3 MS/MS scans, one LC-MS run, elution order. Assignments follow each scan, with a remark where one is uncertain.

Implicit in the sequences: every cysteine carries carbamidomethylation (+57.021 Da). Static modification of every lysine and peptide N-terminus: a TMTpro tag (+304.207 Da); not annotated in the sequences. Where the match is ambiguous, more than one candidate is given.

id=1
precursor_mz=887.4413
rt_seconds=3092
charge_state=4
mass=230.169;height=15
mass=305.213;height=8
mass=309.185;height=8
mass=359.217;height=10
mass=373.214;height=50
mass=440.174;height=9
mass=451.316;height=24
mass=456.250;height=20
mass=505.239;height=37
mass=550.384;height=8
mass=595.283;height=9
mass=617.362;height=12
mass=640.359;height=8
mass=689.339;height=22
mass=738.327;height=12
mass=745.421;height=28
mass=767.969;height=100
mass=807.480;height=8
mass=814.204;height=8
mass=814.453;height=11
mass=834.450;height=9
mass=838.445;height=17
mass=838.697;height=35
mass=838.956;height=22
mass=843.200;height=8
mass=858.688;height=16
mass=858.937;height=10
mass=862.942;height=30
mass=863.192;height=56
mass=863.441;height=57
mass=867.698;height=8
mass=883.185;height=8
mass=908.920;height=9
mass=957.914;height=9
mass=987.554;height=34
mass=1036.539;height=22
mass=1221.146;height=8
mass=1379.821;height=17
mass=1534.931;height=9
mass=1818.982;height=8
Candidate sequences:
1. RSS(ph)QPS(ph)PTAVPASDS(ph)PPTKQEVK | 0.55
2. RS(ph)SQPS(ph)PTAVPASDS(ph)PPTKQEVK | 0.25
3. RSS(ph)QPS(ph)PTAVPAS(ph)DSPPTKQEVK | 0.05
4. something unlisted | 0.15
Observed mass: 3545.736 Da
Matched peaks (best match): 767.969 -> y8++ | 863.441 -> precursor-H3PO4++++ M+2 | 863.192 -> precursor-H3PO4++++ M+1 | 373.214 -> b4-H3PO4++ | 505.239 -> b6-H3PO4++ | 987.554 -> y13-H3PO4++ | 862.942 -> precursor-H3PO4++++ | 745.421 -> b4-H3PO4 | 451.316 -> y1 | 689.339 -> b10-H3PO4++ | 1036.539 -> y13++ | 738.327 -> b10++ | 617.362 -> b3-H3PO4 | 957.914 -> b15-H3PO4++ | 1534.931 -> y8 | 309.185 -> b3-H3PO4++ | 550.384 -> y2 | 305.213 -> whole tag | 883.185 -> precursor-NH3++++ | 807.480 -> y4

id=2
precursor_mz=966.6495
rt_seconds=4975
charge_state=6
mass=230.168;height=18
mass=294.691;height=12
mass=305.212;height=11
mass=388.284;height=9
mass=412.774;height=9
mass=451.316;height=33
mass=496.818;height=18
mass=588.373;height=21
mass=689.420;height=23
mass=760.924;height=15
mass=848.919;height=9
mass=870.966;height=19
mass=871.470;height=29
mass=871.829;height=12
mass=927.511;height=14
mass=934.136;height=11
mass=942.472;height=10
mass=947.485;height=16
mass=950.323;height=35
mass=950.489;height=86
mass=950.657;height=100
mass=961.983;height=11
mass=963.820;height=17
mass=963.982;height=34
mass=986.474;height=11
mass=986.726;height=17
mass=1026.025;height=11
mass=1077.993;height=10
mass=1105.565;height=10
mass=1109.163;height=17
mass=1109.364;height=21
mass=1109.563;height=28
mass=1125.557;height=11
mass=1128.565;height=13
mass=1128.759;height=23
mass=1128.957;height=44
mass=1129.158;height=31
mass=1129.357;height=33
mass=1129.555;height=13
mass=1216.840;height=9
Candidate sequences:
1. SKPAPSESAGYGIPLKDGDEKTDEEAEGPYS(ph)DNEMLTHK as its M+1 isotope | 0.20
2. SKPAPSESAGYGIPLKDGDEKTDEEAEGPY(ph)SDNEMLTHK as its M+1 isotope | 0.20
3. SKPAPSESAGYGIPLKDGDEKT(ph)DEEAEGPYSDNEMLTHK as its M+1 isotope | 0.10
4. SKPAPSESAGYGIPLKDGDEKT(ph)DEEAEGPYSDN(deam)EMLTHK | 0.05
5. something unlisted | 0.45
Observed mass: 5793.853 Da (M+1 peak)
Matched peaks (best match): 451.316 -> y1 | 871.470 -> b12++ M+1 | 689.420 -> y3 | 588.373 -> y2 | 870.966 -> b12++ | 496.818 -> b4++ | 760.924 -> b10++ | 927.511 -> b13++ | 294.691 -> y2++ | 305.212 -> whole tag | 412.774 -> b2++

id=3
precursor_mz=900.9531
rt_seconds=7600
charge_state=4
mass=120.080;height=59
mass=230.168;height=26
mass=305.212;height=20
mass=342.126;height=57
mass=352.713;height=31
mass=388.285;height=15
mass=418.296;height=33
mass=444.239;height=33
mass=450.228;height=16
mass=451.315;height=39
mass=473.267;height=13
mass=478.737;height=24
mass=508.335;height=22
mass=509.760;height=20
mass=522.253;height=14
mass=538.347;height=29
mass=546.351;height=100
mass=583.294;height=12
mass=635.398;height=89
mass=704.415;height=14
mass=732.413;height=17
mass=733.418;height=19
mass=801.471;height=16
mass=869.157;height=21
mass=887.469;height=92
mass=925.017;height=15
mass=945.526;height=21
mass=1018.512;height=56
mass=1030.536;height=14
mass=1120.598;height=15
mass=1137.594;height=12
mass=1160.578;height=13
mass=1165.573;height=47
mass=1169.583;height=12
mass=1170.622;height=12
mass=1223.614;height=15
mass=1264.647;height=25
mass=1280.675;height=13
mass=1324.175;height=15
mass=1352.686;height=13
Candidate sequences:
1. IQPEDMFVCDINEKDISGPS(ph)PSK as its M+2 isotope | 0.98
Mods: phosphorylation on S20
Molecular formula: C135[13C]21H252N31[15N]6O52PS2
Observed mass: 3599.783 Da (M+2 peak)
Matched peaks: 546.351 -> b2 | 887.469 -> b5 | 635.398 -> y3 | 120.080 -> immonium F | 342.126 -> internal PED | 1018.512 -> b6 | 1165.573 -> b7 | 451.315 -> y1 | 418.296 -> b1 | 352.713 -> y4-H3PO4++ | 538.347 -> y2 | 1264.647 -> b8 | 478.737 -> y6++ | 945.526 -> y7-H3PO4 | 305.212 -> whole tag | 801.471 -> y5-H3PO4 | 450.228 -> y5++ | 925.017 -> y12-H3PO4++ | 522.253 -> y7++ | 1030.536 -> y13++ | 704.415 -> y4-H3PO4 | 473.267 -> y7-H3PO4++

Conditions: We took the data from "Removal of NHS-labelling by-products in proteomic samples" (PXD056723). Species in the dataset: Homo sapiens and Bos taurus. The study develops a post-labelling treatment to reverse over-labelling of serine, threonine and tyrosine residues by NHS-ester isobaric (TMT) reagents, aiming to improve identification and quantitation. A BSA/casein digest was treated with methanol, ammonium hydroxide, hydroxylamine or methylamine, and TMTpro-labelled Expi293 human cell peptides were quenched with Tris, hydroxylamine or methylamine, then pooled and phospho-enriched to test compatibility with phosphopeptides. Sample conditions: strain: Expi293; material: cell line tryptic peptides; treatment: pooled quench conditions; extract: phosphopeptide enriched (Zr IMAC); pooled channels: Tris, hydroxylamine, methylamine quench. Cleavage enzyme: trypsin. The measurements used Orbitrap Ascend as the mass spectrometer and HCD for fragmentation.